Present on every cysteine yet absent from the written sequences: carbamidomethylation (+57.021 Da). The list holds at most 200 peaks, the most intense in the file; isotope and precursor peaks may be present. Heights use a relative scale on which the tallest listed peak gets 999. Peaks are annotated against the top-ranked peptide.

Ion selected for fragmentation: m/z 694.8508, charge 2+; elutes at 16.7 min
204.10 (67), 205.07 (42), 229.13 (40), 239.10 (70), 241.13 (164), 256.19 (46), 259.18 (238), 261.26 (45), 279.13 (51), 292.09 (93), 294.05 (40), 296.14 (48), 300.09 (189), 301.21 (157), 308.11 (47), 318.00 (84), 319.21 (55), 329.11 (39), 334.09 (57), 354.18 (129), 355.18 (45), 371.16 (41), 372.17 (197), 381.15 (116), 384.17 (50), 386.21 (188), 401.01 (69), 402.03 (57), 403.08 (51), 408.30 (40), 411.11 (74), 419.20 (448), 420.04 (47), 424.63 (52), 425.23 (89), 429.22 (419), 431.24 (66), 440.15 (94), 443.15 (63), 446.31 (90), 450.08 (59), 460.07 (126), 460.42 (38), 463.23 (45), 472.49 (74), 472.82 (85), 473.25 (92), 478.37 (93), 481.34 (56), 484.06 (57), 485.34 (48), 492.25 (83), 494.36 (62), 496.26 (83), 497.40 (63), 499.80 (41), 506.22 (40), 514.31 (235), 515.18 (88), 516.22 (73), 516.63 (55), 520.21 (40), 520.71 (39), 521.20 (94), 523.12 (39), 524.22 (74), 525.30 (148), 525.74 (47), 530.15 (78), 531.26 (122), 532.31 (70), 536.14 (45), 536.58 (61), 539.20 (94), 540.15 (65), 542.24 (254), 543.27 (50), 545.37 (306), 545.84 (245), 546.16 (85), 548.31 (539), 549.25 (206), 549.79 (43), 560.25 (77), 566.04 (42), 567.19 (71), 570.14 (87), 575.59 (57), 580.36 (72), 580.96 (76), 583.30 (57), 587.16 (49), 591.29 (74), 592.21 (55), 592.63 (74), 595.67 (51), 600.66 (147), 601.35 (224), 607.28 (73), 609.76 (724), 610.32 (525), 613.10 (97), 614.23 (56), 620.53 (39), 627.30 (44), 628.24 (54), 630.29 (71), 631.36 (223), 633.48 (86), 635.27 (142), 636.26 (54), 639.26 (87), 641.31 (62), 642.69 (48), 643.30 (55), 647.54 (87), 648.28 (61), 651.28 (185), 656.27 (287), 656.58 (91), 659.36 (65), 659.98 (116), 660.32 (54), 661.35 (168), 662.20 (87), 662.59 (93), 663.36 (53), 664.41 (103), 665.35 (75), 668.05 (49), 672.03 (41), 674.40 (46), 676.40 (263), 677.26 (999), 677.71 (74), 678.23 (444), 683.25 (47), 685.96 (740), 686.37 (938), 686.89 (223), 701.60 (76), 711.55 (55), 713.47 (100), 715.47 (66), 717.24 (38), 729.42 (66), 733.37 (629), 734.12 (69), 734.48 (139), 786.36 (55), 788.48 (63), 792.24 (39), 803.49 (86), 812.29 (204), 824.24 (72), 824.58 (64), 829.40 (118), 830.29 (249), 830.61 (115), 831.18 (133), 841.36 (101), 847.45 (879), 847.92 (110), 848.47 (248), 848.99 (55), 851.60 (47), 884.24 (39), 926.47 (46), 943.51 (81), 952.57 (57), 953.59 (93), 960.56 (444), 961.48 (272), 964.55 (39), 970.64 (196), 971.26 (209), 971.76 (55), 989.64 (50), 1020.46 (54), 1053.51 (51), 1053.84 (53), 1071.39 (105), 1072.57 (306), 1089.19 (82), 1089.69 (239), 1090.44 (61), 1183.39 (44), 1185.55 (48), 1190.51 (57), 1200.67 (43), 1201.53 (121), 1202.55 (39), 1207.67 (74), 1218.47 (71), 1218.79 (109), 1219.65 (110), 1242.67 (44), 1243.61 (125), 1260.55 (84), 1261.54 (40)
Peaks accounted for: y2 (204.10) | y4 (419.20) | y5 (548.31) | y6 (676.40) | y7 (733.37) | y8 (847.45) | y9 (960.56) | y10 (1089.69) | y10 2+ (545.37) | y11 2+ (609.76) | b3 (300.09) | b4 (429.22) | b5 (542.24) | b6 (656.27) | b7 (713.47) | b8 (841.36) | b9 (970.64) | b11 (1185.55) | b12 (1242.67) | y5-NH3 (531.26) | y8-H2O (829.40) | y9-NH3 (943.51) | y10-NH3 (1072.57) | b9-H2O (952.57) | b10-H2O (1053.51) | a5 (514.31) | precursor-H2O 2+ (685.96) | y4 isotope (420.04) | b5 isotope (543.27) | y5 isotope (549.25) | y9 isotope (961.48)
Putative peptide: AVEELNGKETNGK (near certain, 99%)
Elemental formula: C57H97N17O23; Monoisotopic mass: 1387.6943 Da; Bond coverage: 10 of 12; From protein: Polyadenylate-binding protein (AB1Y20_007523, A0AB34IY51); Location: 245-257; Taxon: Prymnesium parvum; Observed mass: 1387.687 Da

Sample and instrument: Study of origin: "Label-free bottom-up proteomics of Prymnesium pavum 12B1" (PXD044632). Sample organism: Prymnesium parvum. Sample conditions: strain: 12B1; material: lyophilized cell pellet; extract: tryptic peptides (urea/SDS lysate). The peptides come from proteins digested with trypsin. Spectra from Orbitrap Fusion, fragmentation method CID. The fragment scans are low resolution (about ±0.5 m/z).